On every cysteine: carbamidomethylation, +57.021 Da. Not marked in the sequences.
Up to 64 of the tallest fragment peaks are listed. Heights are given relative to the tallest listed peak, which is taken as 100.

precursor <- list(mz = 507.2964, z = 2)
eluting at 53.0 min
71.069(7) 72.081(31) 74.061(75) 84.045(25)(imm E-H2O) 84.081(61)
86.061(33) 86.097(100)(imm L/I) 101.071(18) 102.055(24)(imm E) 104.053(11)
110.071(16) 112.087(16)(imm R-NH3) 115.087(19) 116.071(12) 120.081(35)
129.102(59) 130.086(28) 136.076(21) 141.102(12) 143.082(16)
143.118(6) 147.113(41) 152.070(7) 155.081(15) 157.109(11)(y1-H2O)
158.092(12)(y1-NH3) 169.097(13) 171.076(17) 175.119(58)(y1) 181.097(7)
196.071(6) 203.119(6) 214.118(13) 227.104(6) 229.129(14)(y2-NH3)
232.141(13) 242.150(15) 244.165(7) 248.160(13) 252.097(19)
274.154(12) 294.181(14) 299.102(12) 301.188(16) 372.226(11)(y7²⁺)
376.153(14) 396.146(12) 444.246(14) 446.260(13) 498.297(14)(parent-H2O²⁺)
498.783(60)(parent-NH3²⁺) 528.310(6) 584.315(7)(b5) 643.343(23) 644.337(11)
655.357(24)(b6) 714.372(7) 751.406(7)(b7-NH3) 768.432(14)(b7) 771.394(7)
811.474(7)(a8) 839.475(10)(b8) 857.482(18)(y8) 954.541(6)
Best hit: RNELAALAR, probability 99%
Error: +0.5 ppm; Backbone bonds with an ion: 6 of 8; From protein: Podocan (Podn, Q7TQ62); Stretches of unproven order: E3-A5

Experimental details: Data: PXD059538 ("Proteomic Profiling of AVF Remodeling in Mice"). The biological source of the sample is Mus musculus. Saline-perfused IVC tissue flash-frozen, lysed in RIPA buffer, homogenized on ice, enzymatically digested; LC-MS/MS on Q Exactive HF. Protein cleavage by trypsin. MS/MS acquired on Q Exactive HF.